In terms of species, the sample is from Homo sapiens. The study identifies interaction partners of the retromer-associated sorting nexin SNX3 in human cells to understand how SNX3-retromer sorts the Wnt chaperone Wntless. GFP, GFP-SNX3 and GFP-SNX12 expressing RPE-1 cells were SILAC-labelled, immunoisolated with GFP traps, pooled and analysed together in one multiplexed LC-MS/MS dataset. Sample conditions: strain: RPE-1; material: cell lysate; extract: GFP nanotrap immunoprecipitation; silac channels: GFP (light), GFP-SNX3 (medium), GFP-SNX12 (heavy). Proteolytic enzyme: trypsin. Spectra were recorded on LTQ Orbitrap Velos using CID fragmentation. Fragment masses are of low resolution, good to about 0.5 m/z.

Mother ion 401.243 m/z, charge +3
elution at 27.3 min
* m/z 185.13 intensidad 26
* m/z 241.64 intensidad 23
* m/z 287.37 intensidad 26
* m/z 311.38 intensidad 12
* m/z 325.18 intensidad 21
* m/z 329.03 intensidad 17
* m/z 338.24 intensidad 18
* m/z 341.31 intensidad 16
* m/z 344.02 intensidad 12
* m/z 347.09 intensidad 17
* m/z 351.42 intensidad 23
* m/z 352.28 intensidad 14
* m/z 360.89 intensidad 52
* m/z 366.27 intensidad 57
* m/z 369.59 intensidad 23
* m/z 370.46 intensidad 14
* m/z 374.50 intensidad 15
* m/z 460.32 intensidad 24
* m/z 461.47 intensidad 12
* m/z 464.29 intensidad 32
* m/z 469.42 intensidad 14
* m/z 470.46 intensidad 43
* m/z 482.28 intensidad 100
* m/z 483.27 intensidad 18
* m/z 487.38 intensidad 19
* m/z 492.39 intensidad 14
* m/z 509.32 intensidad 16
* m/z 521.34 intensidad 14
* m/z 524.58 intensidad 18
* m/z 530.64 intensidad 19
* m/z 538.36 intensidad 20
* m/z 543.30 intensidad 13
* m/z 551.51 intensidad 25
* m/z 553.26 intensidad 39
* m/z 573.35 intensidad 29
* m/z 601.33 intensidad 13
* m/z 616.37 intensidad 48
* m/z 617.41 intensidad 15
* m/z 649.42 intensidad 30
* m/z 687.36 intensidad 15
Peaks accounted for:
482.28,y4
241.64,y4(2+)
553.26,y5 +A
341.31,y6(2+) +Q
464.29,b4
521.34,b5 +G
649.42,b6 +Q
325.18,b6(2+)
360.89,b7(2+) +A
524.58,b10(2+) or y10-H2O(2+)
483.27,y4 13C
Top hit: K[+8.0142]ITIGQAPTEK[+8.0142]
Probability: 99%
Close rivals: none found
PTMs: a heavy SILAC label on K1 and a heavy SILAC label on K11
Formula: C40[13C]12H92N10[15N]4O17
Calculated monoisotopic mass: 1200.7049 Da
Intensity explained: 37%
Backbone bonds with an ion: 4 of 10
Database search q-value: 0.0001
Taxon: Homo sapiens
Neutral mass: 1200.707 Da